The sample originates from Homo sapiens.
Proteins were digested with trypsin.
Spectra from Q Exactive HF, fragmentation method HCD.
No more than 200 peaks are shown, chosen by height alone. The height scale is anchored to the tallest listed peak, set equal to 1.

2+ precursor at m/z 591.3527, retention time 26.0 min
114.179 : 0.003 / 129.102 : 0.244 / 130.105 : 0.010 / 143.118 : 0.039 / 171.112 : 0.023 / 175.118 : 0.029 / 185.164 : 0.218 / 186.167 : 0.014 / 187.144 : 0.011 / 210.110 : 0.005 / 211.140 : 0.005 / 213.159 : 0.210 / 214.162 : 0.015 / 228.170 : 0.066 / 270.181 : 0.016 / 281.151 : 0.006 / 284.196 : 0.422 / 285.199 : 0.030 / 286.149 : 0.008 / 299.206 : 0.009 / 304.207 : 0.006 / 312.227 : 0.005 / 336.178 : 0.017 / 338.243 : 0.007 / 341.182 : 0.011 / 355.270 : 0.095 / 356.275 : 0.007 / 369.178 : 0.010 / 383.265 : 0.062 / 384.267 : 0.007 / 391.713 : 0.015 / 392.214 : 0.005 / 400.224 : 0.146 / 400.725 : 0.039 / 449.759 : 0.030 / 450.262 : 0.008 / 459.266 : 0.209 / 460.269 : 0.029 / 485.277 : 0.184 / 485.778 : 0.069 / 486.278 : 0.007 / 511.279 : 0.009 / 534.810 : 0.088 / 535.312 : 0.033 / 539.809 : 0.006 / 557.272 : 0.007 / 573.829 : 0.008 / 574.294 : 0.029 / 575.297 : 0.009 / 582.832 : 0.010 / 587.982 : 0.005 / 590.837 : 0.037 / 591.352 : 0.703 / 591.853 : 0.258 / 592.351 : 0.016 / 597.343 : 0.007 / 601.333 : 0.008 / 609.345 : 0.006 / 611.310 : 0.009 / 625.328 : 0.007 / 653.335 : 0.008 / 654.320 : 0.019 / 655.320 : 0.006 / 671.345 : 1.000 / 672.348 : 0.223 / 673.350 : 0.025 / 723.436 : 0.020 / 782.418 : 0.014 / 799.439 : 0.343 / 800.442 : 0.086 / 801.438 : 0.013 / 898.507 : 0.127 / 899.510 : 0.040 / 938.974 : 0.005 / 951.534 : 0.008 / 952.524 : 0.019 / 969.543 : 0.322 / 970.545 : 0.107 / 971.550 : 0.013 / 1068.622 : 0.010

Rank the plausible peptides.
LVAVKPDGVQR
Confidence: confident
Runners-up: n/a

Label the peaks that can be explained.
143.118 = int(VA-CO), 171.112 = int(VA), 175.118 = y1, 185.164 = a2, 186.167 = a2 M+1, 213.159 = b2, 214.162 = b2 M+1, 228.170 = int(VK), 270.181 = int(VAV), 284.196 = b3, 285.199 = b3 M+1, 286.149 = y2-NH3, 299.206 = int(AVK), 336.178 = y6^2, 341.182 = int(KPD), 355.270 = a4, 356.275 = a4 M+1, 369.178 = int(PDGV), 383.265 = b4, 384.267 = b4 M+1, 391.713 = y7-NH3^2, 392.214 = y7-NH3^2 M+1, 400.224 = y7^2, 400.725 = y7^2 M+1, 449.759 = y8^2, 450.262 = y8^2 M+1, 459.266 = y4, 460.269 = y4 M+1, 485.277 = y9^2, 485.778 = y9^2 M+1, 486.278 = y9^2 M+2, 534.810 = y10^2, 535.312 = y10^2 M+1, 557.272 = y5-NH3, 574.294 = y5, 575.297 = y5 M+1, 591.352 = precursor^2, 591.853 = precursor^2 M+1, 592.351 = precursor^2 M+2, 653.335 = y6-H2O, 654.320 = y6-NH3, 655.320 = y6-NH3 M+1, 671.345 = y6, 672.348 = y6 M+1, 673.350 = y6 M+2, 723.436 = b7, 782.418 = y7-NH3, 799.439 = y7, 800.442 = y7 M+1, 801.438 = y7 M+2, 898.507 = y8, 899.510 = y8 M+1, 951.534 = y9-H2O, 952.524 = y9-NH3, 969.543 = y9, 970.545 = y9 M+1, 971.550 = y9 M+2, 1068.622 = y10